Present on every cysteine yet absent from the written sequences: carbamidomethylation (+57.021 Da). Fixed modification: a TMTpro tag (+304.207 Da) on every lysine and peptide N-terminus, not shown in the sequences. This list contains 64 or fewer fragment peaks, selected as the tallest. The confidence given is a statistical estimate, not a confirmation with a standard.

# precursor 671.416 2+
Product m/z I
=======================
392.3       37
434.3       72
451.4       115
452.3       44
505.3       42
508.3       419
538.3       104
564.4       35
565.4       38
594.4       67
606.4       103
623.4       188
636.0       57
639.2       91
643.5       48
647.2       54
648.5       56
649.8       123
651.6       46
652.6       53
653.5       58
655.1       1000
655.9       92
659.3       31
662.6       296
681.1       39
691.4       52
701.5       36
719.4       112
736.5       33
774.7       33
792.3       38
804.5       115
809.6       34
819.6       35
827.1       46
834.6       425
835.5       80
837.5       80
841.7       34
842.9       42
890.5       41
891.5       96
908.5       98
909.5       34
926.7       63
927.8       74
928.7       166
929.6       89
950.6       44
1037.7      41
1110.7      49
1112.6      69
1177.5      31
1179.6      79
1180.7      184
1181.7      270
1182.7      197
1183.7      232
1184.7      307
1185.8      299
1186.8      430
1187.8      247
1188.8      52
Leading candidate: SDALLSK
How sure: 85%
Could also be: -
Mods: only the fixed ones; Elemental formula: C47[13C]14H106N10[15N]4O18; Monoisotopic mass: 1340.8161 Da; Explained intensity: 13%; Backbone bonds with an ion: 4 of 6; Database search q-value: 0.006; Protein: DmX-like protein 2 (DMXL2, Q8TDJ6); Location: 1151-1157; Species: Homo sapiens; Residues the ladder does not order: D2-L4
Ion assignments:
392.3  b(1)
434.3  y(1)-17
451.4  y(1)
452.3  y(1) M+1
538.3  y(2)
651.6  y(3)
662.6  parent-18^2
691.4  b(4)
804.5  b(5)
891.5  b(6)
950.6  y(6)

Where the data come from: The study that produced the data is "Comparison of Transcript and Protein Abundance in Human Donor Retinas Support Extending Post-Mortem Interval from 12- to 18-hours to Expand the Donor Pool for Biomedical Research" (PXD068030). The sample was taken from Homo sapiens. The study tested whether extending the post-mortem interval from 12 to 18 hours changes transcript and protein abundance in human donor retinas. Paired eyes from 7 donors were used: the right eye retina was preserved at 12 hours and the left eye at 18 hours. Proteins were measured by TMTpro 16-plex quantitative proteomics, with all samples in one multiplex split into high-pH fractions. Conditions of this sample: material: retina (macular punch inferior to fovea); mixed in multiplex: post-mortem interval 12 h and 18 h, 7 donors; fraction: high pH fraction 29% acetonitrile. Cleaved with trypsin. Fragmentation was carried out by CID, with Orbitrap Eclipse as the instrument. Fragments were measured at unit resolution, so match them within 0.5 m/z.